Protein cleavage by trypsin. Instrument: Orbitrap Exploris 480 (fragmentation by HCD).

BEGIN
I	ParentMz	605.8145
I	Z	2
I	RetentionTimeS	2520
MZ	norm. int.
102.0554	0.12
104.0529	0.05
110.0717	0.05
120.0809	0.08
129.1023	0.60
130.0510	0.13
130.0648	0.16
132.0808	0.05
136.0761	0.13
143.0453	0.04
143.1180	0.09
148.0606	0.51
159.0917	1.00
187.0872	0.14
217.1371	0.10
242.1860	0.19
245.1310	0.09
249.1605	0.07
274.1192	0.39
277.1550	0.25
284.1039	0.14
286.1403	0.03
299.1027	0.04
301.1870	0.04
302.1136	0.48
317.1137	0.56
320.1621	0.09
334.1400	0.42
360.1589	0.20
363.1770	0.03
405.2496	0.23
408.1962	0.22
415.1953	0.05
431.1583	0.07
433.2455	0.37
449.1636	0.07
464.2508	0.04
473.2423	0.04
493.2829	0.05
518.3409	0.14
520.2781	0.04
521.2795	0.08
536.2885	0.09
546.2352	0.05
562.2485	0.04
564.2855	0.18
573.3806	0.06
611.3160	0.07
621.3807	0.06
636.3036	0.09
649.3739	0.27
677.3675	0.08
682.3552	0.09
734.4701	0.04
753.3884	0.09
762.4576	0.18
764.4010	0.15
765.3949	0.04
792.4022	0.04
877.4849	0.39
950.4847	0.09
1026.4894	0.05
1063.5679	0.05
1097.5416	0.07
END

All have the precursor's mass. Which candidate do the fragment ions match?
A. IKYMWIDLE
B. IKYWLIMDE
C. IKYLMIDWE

C

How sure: 99%
Labelled peaks:
y1	148.0606
y2	334.1400
y3	449.1636
y4	562.2485
y8	1097.5416
b2	242.1860
b3	405.2496
b5	649.3739
b6	762.4576
b7	877.4849
b8	1063.5679
y1-H2O	130.0510
y3-H2O	431.1583
a5	621.3807
int MID	360.1589
int YLM	408.1962
int IDW	415.1953
int LMID	473.2423
int YLMI	521.2795
int KYLM	536.2885
int MIDW	546.2352
immonium E	102.0554
immonium M	104.0529
immonium Y	136.0761
immonium W	159.0917
Likely also present: GLDYVIESGEAAFYGPK, 3+, precursor 605.97. Ions: b3 286.1403, y3 301.1870, y4 464.2508, y5 611.3160, y6 682.3552, y7 753.3884, y10 1026.4894